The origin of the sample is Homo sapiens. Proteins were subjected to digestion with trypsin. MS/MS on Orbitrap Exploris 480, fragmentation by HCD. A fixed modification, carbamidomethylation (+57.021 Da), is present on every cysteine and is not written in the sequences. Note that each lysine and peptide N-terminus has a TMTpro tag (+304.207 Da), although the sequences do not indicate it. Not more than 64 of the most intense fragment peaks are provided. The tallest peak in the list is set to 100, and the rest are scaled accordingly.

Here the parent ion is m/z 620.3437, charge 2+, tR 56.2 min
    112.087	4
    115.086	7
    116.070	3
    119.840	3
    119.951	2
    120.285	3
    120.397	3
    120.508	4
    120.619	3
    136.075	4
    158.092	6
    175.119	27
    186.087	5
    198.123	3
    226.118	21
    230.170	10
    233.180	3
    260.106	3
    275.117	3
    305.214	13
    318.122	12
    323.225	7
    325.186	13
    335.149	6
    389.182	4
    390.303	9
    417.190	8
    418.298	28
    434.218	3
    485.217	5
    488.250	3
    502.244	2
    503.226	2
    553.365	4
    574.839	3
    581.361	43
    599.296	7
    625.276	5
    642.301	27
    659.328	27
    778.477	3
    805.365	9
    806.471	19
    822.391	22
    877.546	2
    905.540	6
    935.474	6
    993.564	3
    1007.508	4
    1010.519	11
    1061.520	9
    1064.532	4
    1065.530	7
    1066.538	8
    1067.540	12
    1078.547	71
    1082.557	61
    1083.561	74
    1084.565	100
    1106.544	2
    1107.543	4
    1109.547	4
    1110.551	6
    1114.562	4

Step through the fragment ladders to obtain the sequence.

With m/z 620.3437 and charge 2+, the precursor has a neutral mass of 1238.673 Da.

y-ion ladder, read starting at the C-terminus, from H2O plus a proton (19.018):
y1 175.119: +156.101 = R
y2 335.149: +160.030 = C(+57.02)
y3 434.218: +99.069 = V
y5 659.328: +225.110 = possibly P + Q
y6 822.391: +163.063 = Y
From the end of the y ladder to the whole peptide (MH+): 417.29 = L/I with the terminal +304.21

b ladder, starting at 1.007 for a proton, read from the N-terminus:
b1 418.298: +417.291 = L/I with the terminal +304.21
b2 581.361: +163.063 = Y
b4 806.471: +225.110 = possibly P + Q
b5 905.540: +99.069 = V
Difference between MH+ less water and the last b ion: 316.13 = possibly C(+57.02) + R

From these steps alone: LY[gap 225.110]VCR. Any L could be I.

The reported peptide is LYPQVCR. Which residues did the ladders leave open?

- PQ: calculated 225.111, observed 225.110
Calculated mass 1238.677 Da; observed 1238.673 Da.

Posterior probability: 0.98
Peak annotations: 112.087 is imm(R-NH3) | 136.075 is imm(Y) | 158.092 is y1-NH3 | 175.119 is y1 | 305.214 is whole tag | 318.122 is y2-NH3 | 325.186 is int. PQV | 335.149 is y2 | 389.182 is int. YPQ | 390.303 is a1 | 417.190 is y3-NH3 | 418.298 is b1 | 434.218 is y3 | 485.217 is int. PQVC | 488.250 is int. YPQV | 553.365 is a2 | 581.361 is b2 | 642.301 is y5-NH3 | 659.328 is y5 | 778.477 is a4 | 805.365 is y6-NH3 | 806.471 is b4 | 822.391 is y6 | 877.546 is a5 | 905.540 is b5